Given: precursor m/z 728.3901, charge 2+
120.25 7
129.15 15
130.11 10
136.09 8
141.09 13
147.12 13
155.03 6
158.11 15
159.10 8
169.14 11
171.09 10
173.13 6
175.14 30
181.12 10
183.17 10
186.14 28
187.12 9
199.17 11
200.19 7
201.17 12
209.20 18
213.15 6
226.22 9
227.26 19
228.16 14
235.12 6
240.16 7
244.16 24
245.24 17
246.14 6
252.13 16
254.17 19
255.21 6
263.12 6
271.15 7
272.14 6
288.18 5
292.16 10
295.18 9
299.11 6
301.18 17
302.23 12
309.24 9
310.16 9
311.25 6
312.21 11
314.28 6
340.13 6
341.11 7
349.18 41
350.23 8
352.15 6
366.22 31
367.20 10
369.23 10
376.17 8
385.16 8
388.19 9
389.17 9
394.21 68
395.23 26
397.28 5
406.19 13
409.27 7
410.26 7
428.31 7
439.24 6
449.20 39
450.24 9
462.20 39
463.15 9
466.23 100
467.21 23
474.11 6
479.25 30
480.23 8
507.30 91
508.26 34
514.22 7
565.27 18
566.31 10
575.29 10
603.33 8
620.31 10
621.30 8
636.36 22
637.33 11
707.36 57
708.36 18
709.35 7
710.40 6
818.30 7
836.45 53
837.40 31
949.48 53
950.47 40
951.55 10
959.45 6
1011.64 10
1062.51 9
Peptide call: (pyro)-QPANILEAAVPGHR (prob. 99%)
Modifications: cyclisation to pyroglutamate on the N-terminus; Formula: C64H102N20O19; Theoretical neutral mass: 1454.7630 Da; Error: +1.8 ppm; Intensity explained: 55%; Bonds covered: 11 of 13; From protein: Sodium- and chloride-dependent glycine transporter 2 (Slc6a5, Q761V0); Taxon: Mus musculus; Measured neutral mass: 1454.766 Da
Ion assignments:
  158.11 y1-NH3
  175.14 y1
  181.12 a2
  209.20 b2
  252.13 a3
  263.12 b3-NH3
  295.18 y2-NH3
  312.21 y2
  352.15 y3-NH3
  366.22 a4
  369.23 y3
  376.17 b4-H2O
  394.21 b4
  449.20 y4-NH3
  450.24 y4-NH3 isotope
  466.23 y4
  467.21 y4 isotope
  479.25 a5
  507.30 b5
  508.26 b5 isotope
  565.27 y5
  603.33 b6-NH3
  620.31 b6
  636.36 y6
  637.33 y6 isotope
  707.36 y7
  708.36 y7 isotope
  836.45 y8
  837.40 y8 isotope
  949.48 y9
  950.47 y9 isotope
  1062.51 y10

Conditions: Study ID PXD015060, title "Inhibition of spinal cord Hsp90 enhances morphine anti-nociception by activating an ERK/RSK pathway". The origin of the sample is Mus musculus. Recorded for this sample: material: spinal cord lysate; extract: SDS-PAGE gel slice, in-gel trypsin digest. Instrument | Orbitrap Fusion Lumos. Expect fragment mass errors of up to 0.5 m/z.